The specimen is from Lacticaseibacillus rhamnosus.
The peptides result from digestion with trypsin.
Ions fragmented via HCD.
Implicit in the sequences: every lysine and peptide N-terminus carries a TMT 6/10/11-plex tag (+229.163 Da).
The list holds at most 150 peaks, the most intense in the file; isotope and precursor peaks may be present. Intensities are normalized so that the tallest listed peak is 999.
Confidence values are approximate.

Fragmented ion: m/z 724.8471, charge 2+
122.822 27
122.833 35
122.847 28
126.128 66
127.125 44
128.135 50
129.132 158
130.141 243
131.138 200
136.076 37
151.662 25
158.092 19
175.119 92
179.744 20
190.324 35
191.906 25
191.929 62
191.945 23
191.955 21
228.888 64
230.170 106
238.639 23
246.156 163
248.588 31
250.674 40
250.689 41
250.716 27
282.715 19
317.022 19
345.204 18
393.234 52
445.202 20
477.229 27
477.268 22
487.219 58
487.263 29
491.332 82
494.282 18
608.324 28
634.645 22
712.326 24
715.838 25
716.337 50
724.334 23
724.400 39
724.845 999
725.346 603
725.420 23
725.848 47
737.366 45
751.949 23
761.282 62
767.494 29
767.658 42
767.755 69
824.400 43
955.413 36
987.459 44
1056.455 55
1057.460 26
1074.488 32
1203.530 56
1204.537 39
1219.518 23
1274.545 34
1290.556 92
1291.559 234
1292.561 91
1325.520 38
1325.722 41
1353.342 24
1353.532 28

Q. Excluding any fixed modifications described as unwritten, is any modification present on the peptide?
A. No modifications to list.

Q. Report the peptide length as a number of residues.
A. It has 10 residues.

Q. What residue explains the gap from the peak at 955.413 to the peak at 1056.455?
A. The peaks are 101.042 apart, matching threonine (T) with residue mass 101.048.

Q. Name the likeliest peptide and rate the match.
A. YTNESYSEAR, 99%

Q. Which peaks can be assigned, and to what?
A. 126.128 -> reporter | 127.125 -> reporter | 128.135 -> reporter | 129.132 -> reporter | 130.141 -> reporter | 131.138 -> reporter | 136.076 -> Imm-Y | 158.092 -> y1-NH3+ | 175.119 -> y1+ | 230.170 -> intact tag | 246.156 -> y2+ | 393.234 -> b1+ | 445.202 -> y4-NH3+ | 494.282 -> b2+ | 608.324 -> b3+ | 712.326 -> y6+ | 715.838 -> p-H2O++ | 716.337 -> p-NH3++ | 724.845 -> p++ | 725.346 -> p++ isotope | 725.848 -> p++ 2nd isotope | 737.366 -> b4+ | 824.400 -> b5+ | 955.413 -> y8+ | 987.459 -> b6+ | 1056.455 -> y9+ | 1057.460 -> y9+ isotope | 1074.488 -> b7+ | 1203.530 -> b8+ | 1204.537 -> b8+ isotope

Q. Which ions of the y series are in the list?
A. y1, y2, y6, y8 and y9.

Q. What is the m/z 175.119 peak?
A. That's y1+ at m/z 175.119, in other words the last residue (R), charge 1+.

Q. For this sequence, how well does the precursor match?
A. From the calculated m/z, 724.8464, an error of +1.0 ppm follows.

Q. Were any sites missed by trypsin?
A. No, none.